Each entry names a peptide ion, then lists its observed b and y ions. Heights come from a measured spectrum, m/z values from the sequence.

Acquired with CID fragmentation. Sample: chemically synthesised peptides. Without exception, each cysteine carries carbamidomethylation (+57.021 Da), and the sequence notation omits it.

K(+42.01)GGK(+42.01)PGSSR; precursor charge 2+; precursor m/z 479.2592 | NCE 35
228.13 60 b2
262.15 30 y2
285.16 60 b3
349.18 20 y3
406.20 30 y4
455.26 549 b4
503.26 999 y5
552.31 10 b5
609.34 10 b6
673.36 30 y6
696.37 20 b7
730.38 120 y7
787.41 70 y8

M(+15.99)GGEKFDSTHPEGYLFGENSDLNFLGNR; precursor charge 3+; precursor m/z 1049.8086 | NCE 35
346.18 67 y3
391.13 40 b4
459.27 80 y4
519.22 13 b5
553.73 53 b10^2
602.26 40 b11^2
606.34 107 y5
666.29 80 b6
668.32 27 y12^2
695.29 80 b13^2
720.38 160 y6
741.85 13 y13^2
776.82 253 b14^2
781.32 200 b7
798.39 27 y14^2
833.46 546 y7
868.35 27 b8
879.93 13 y15^2
906.90 373 b16^2
908.44 133 y16^2
935.41 93 b17^2
948.49 120 y8
969.40 93 b9
972.96 27 y17^2
999.93 107 b18^2
1021.48 999 y18^2
1035.52 213 y9
1090.01 93 y19^2
1100.47 67 b20^2
1106.46 400 b10
1140.54 40 y20^2
1149.56 280 y10
1157.98 213 b21^2
1184.05 293 y21^2
1203.51 40 b11
1214.52 107 b22^2
1241.57 27 y22^2
1271.55 93 b23^2
1278.61 120 y11
1315.10 160 y23^2
1332.55 27 b12
1335.63 493 y12
1345.08 80 b24^2
1379.15 27 y24^2
1389.57 13 b13
1401.62 146 b25^2
1482.70 306 y13
1487.15 27 b27^2
1595.78 120 y14
1665.72 27 b15
1758.84 13 y15
1815.87 67 y16

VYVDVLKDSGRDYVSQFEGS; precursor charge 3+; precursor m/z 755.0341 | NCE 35
263.14 20 b2
292.11 10 y3
439.18 50 y4
477.23 20 b4
567.24 20 y5
576.30 30 b5
616.84 30 b11^2
654.27 130 y6
666.30 10 y12^2
674.35 20 b12^2
689.39 50 b6
723.81 40 y13^2
787.86 10 y14^2
805.41 549 b14^2
817.48 20 b7
844.40 40 y15^2
848.93 120 b15^2
893.93 20 y16^2
912.96 519 b16^2
932.51 20 b8
951.45 30 y17^2
986.49 450 b17^2
1000.98 230 y18^2
1031.43 20 y9
1051.02 999 b18^2
1079.53 180 b19^2
1082.51 20 y19^2

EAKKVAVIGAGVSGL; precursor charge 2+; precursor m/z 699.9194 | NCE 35
276.16 110 y3
329.18 70 b3
375.22 50 y4
432.25 110 y5
448.78 70 b9^2
457.28 130 b4
484.30 60 b10^2
503.28 60 y6
512.81 160 b11^2
535.83 70 y12^2
556.35 330 b5
560.30 759 y7
562.35 130 b12^2
599.88 70 y13^2
605.86 190 b13^2
627.38 430 b6
634.37 440 b14^2
635.40 659 y14^2
673.39 799 y8
726.45 639 b7
772.46 160 y9
839.53 999 b8
843.49 120 y10
896.56 170 b9
942.56 60 y11
967.59 280 b10
1024.61 80 b11
1070.66 110 y12
1123.68 150 b12
1210.72 20 b13

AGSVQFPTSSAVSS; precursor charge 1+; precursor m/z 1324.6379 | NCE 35
590.29 50 b6
687.35 10 b7
735.35 869 y8
788.39 50 b8
875.43 130 b9
882.42 380 y9
962.46 110 b10
1010.48 180 y10
1033.49 240 b11
1109.55 30 y11
1132.56 999 b12
1196.58 40 y12
1219.60 440 b13

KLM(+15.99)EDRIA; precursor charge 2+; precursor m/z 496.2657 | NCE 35
203.14 36 y2
237.64 18 y4^2
242.19 182 b2
359.24 509 y3
375.68 54 y6^2
389.22 54 b3
395.20 545 b6^2
432.22 164 y7^2
451.74 381 b7^2
474.27 545 y4
518.26 109 b4
603.31 381 y5
633.29 272 b5
750.35 963 y6
789.39 18 b6
863.43 999 y7

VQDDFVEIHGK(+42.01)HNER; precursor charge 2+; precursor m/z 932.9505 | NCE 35
304.16 20 y2
343.16 20 b3
418.20 60 y3
458.19 20 b4
460.23 40 y7^2
516.77 20 y8^2
542.26 30 b9^2
555.26 250 y4
581.29 40 y9^2
605.26 80 b5
630.83 30 y10^2
704.33 310 b6
724.35 20 b12^2
725.37 80 y5
761.87 310 y12^2
781.37 10 b13^2
782.39 779 y6
819.39 270 y13^2
833.37 90 b7
845.89 30 b14^2
883.42 40 y14^2
919.45 999 y7
946.45 20 b8
1032.53 480 y8
1083.51 330 b9
1140.53 50 b10
1161.58 470 y9
1260.64 190 y10
1310.64 190 b11
1407.71 50 y11
1447.70 80 b12
1522.74 10 y12
1561.74 30 b13
1637.77 50 y13
1690.78 80 b14

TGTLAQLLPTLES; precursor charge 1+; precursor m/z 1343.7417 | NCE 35
546.28 209 y5
572.30 45 b6
659.36 209 y6
685.39 164 b7
772.45 89 y7
798.47 984 b8
895.52 30 b9
900.50 89 y8
971.54 75 y9
996.57 164 b10
1084.62 30 y10
1109.66 537 b11
1185.67 15 y11
1238.70 999 b12

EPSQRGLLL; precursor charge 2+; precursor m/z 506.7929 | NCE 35
227.10 19 b2
245.19 999 y2
358.27 38 y3
384.70 58 b7^2
393.75 192 y7^2
415.29 58 y4
441.25 557 b8^2
442.19 192 b4
571.39 96 y5
699.45 38 y6
768.40 135 b7
786.48 38 y7
881.48 115 b8

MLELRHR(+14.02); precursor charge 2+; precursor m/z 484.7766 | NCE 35
189.13 829 y1
245.13 150 b2
298.19 999 y4^2
326.19 340 y2
362.71 110 y5^2
374.17 130 b3
390.71 40 b6^2
419.26 170 y6^2
595.38 50 y4
643.36 350 b5
724.42 100 y5
780.42 889 b6

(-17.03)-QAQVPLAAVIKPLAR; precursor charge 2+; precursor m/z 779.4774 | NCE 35
311.14 430 b3
410.20 180 b4
434.29 20 y8^2
456.29 320 y4
469.81 70 y9^2
507.26 50 b5
526.35 10 y10^2
574.88 999 y11^2
584.39 270 y5
620.34 80 b6
624.41 80 y12^2
688.44 10 y13^2
691.38 120 b7
692.42 40 b14^2
697.47 350 y6
762.41 110 b8
796.54 280 y7
861.48 80 b9
867.58 370 y8
938.61 270 y9
974.57 30 b10
1051.70 60 y10
1148.75 899 y11
1247.82 10 y12

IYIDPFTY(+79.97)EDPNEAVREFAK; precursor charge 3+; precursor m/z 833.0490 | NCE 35
277.15 150 b2
390.24 30 b3
410.74 10 y7^2
505.27 100 b4
580.81 220 y10^2
638.32 20 y11^2
650.36 20 y5
702.84 70 y12^2
749.43 20 y6
820.47 10 y7
824.36 20 y13^2
874.88 40 y14^2
948.41 140 y15^2
949.51 50 y8
996.94 539 y16^2
1054.45 260 y17^2
1063.55 10 y9
1111.00 999 y18^2
1160.61 70 y10
1192.53 90 y19^2
1337.53 20 b10

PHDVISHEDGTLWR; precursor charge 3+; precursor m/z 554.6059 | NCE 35
175.12 20 y1
225.11 20 b4^2
235.12 230 b2
281.65 10 b5^2
316.68 10 y5^2
350.15 50 b3
361.20 50 y2
374.19 10 y6^2
393.70 80 b7^2
449.21 70 b4
458.22 170 b8^2
474.28 70 y3
507.24 140 y8^2
515.73 230 b9^2
544.24 80 b10^2
562.30 40 b5
575.33 30 y4
594.77 40 b11^2
607.30 100 y10^2
632.35 180 y5
649.33 90 b6
651.31 80 b12^2
656.84 190 y11^2
714.35 999 y12^2
744.35 40 b13^2
747.38 250 y6
782.88 260 y13^2
786.39 40 b7
876.42 180 y7
1013.48 20 y8
1100.51 30 y9